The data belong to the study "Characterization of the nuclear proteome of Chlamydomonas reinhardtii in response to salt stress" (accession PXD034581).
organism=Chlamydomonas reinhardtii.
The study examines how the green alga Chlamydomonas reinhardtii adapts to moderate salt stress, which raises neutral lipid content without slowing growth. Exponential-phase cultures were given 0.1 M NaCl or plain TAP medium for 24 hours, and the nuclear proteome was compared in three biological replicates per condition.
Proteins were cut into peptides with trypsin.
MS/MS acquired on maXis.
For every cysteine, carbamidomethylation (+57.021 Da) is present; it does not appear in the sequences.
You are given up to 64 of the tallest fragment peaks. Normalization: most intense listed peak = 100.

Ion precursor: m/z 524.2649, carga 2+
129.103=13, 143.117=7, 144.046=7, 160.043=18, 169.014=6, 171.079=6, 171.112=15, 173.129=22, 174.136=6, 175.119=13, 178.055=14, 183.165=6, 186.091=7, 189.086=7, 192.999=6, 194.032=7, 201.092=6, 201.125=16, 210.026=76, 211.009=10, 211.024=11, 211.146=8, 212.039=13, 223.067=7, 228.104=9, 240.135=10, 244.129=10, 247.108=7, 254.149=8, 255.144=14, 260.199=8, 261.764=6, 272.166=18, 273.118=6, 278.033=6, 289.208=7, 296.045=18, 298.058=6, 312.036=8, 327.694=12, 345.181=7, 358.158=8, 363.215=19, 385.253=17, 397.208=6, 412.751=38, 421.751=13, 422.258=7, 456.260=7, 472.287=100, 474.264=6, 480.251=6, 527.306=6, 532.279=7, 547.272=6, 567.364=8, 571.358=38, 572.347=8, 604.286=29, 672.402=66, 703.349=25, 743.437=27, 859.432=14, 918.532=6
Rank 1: TSGVVGGWER (0.90)
Modified residues: none; Monoisotopic mass: 1046.5145 Da; Mass error: +0.7 ppm; Share of listed intensity explained: 11%; Protein match: Uncharacterized protein (CHLRE_03g205800v5, A0A2K3DZ45); Organism: Chlamydomonas reinhardtii; Precursor neutral mass: 1046.515 Da; Order taken from the database: T1-S2, G3-V4, G7-E9
Matched peaks:
ion	m/z
b2-H2O	171.079
y1	175.119
b2	189.086
b4	345.181
y4	547.272
y5	604.286
y6	703.349
y8	859.432